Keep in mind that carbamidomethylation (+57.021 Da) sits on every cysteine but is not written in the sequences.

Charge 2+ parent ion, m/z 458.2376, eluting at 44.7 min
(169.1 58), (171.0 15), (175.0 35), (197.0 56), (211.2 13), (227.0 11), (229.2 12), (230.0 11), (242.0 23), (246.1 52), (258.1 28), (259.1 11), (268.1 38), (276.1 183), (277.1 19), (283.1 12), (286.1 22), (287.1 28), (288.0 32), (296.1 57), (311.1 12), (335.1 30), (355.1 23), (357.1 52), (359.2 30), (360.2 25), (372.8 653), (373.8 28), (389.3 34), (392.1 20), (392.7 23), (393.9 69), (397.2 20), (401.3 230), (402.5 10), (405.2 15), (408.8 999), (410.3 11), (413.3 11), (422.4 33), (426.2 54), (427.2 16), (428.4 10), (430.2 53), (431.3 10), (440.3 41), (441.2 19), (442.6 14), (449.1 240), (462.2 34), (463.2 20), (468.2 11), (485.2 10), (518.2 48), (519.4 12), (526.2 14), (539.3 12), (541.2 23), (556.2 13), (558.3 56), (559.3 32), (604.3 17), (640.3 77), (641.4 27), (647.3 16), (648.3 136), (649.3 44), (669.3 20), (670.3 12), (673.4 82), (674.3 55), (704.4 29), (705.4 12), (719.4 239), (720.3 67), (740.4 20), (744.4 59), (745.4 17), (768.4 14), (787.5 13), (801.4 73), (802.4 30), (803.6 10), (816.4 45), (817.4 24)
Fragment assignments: y1 = 175.0, y2 = 276.1, y4 = 462.2, y5 = 648.3, y6 = 719.4, y7 = 816.4, y7++ = 408.8, b3 = 268.1, b6 = 640.3, a2 = 169.1, a4 = 426.2, parent-H2O++ = 449.1, b6 isotope = 641.4, y5 isotope = 649.3, y6 isotope = 720.3, y7 isotope = 817.4
Shortlist:
- VPAWGETR, probability 99%
Modifications: none | Formula: C41H62N12O12 | Explained intensity: 47% | Cleavages seen: 6 of 7 | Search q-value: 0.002 | Species: Thermaerobacillus caldiproteolyticus | Residues the ladder does not order: G5-E6

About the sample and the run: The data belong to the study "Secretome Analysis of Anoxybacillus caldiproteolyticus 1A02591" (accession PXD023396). The sample originates from Thermaerobacillus caldiproteolyticus. Culture supernatant after 12 h at 55°C in casein medium; proteins precipitated with TCA/acetone, denatured in guanidine-HCl, reduced, alkylated, trypsin digested, ZipTip C18 desalted; LC-MS/MS on LTQ Orbitrap Elite. Conditions of this sample: strain: 1A02591; material: culture supernatant (secretome); medium: casein medium (0.3% casein, 0.2% yeast extract, artificial seawater, pH 7.5); time: 12 h growth at 55°C; extract: TCA/acetone precipitated proteins, trypsin digest; genome: JAEILW000000000. Proteins were subjected to digestion with trypsin. Spectra from LTQ Orbitrap Elite, fragmentation method CID. Low-resolution MS/MS; allow 0.5 m/z on fragment masses.